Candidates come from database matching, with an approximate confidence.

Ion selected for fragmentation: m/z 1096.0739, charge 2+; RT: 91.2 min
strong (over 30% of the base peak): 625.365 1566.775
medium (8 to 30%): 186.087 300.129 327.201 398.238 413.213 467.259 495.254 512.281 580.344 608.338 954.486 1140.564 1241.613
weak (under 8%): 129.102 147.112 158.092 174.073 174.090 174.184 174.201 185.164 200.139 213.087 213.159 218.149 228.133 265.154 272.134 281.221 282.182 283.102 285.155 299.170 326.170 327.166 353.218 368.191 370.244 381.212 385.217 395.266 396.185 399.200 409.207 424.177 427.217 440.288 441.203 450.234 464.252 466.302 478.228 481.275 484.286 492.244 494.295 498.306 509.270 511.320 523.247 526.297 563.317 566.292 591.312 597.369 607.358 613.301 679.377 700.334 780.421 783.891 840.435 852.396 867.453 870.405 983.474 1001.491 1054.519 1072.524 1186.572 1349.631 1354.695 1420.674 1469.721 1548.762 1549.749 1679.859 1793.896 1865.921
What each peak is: 129.102 -> y_1-H2O; 147.112 -> y_1; 158.092 -> int. NA-CO; 185.164 -> a_2; 186.087 -> int. NA; 200.139 -> y_2-H2O; 213.087 -> int. PD; 213.159 -> b_2; 218.149 -> y_2; 228.133 -> int. LN; 299.170 -> int. LNA; 300.129 -> int. NAN; 326.170 -> int. IPD; 327.201 -> b_3; 370.244 -> a_4; 381.212 -> y_3; 398.238 -> b_4; 413.213 -> int. LNAN; 427.217 -> int. PDLT; 478.228 -> y_4-NH3; 484.286 -> a_5; 495.254 -> y_4; 512.281 -> b_5; 566.292 -> y_5; 597.369 -> a_6; 607.358 -> b_6-H2O; 608.338 -> b_6-NH3; 625.365 -> b_6; 679.377 -> y_6; 780.421 -> y_7; 783.891 -> y_14²⁺; 840.435 -> y_15²⁺; 867.453 -> y_8; 954.486 -> y_9; 1140.564 -> y_10; 1241.613 -> y_11; 1354.695 -> y_12; 1469.721 -> y_13; 1548.762 -> y_14-H2O; 1549.749 -> y_14-NH3; 1566.775 -> y_14; 1679.859 -> y_15; 1793.896 -> y_16
Candidates, best first: {"VLNANIPDLTWSSTLANYAK": 0.99}
PTMs: none | Monoisotopic mass: 2190.1321 Da | Error: +0.5 ppm | Share of listed intensity explained: 76% | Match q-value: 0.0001 | Observed mass: 2190.133 Da | Order not fixed by the main ion series: V1-L2

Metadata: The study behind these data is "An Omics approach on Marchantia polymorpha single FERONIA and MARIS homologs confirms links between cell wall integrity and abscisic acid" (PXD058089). The analysed material came from Marchantia polymorpha. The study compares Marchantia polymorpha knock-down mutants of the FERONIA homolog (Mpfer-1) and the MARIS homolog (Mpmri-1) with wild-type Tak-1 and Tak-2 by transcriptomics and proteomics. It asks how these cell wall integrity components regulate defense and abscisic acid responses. Experimental condition: run type: fraction series; material: thallus with rhizoids; pooled conditions: Tak-1, Tak-2, Mpfer-1, Mpmri-1; extract: strong cation exchange fractionation; fraction: SCX fraction 7. Proteins were digested with trypsin. Spectra were recorded on Q Exactive Plus using HCD fragmentation.